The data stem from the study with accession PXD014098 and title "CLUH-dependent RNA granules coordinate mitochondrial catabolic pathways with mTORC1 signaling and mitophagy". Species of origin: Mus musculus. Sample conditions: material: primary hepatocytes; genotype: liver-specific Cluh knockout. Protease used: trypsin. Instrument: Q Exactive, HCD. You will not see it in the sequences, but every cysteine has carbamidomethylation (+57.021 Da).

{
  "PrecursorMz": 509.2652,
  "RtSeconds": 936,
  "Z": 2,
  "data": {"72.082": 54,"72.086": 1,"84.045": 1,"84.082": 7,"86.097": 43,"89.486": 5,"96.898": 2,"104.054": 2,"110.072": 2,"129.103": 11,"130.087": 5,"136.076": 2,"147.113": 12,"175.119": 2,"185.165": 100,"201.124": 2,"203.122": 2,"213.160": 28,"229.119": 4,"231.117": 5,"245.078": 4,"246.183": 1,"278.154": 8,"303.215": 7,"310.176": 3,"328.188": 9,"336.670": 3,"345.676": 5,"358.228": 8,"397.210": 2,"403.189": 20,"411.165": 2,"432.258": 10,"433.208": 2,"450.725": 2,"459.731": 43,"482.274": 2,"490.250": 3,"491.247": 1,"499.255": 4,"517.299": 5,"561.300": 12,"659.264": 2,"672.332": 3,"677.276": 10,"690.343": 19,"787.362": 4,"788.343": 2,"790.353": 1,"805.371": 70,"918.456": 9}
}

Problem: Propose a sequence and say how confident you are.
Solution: VLN[Deamidated]EEERK
Confidence: 99%

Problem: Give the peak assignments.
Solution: 72.082 -> immonium V, 84.045 -> immonium E-H2O, 84.082 -> immonium K-NH3, 86.097 -> immonium L/I, 129.103 -> y1-H2O, 130.087 -> y1-NH3, 147.113 -> y1, 185.165 -> a2, 201.124 -> int(LN[Deamidated]-CO), 213.160 -> b2, 229.119 -> int(LN[Deamidated]), 245.078 -> int(N[Deamidated]E), 303.215 -> y2, 310.176 -> b3-H2O, 328.188 -> b3, 336.670 -> y5-H2O^2+, 345.676 -> y5^2+, 403.189 -> y6^2+, 432.258 -> y3, 450.725 -> y7-H2O^2+, 459.731 -> y7^2+, 561.300 -> y4, 672.332 -> y5-H2O, 690.343 -> y5, 787.362 -> y6-H2O, 788.343 -> y6-NH3, 805.371 -> y6, 918.456 -> y7

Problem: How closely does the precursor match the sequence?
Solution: The m/z calculates to 509.2642, so the error is +2.0 ppm.

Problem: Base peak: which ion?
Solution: The peak at m/z 185.165 belongs to a2, i.e. the first 2 residues (VL), charge 1+, minus CO.

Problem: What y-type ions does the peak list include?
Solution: y1, y2, y3, y4, y5, y6 and y7.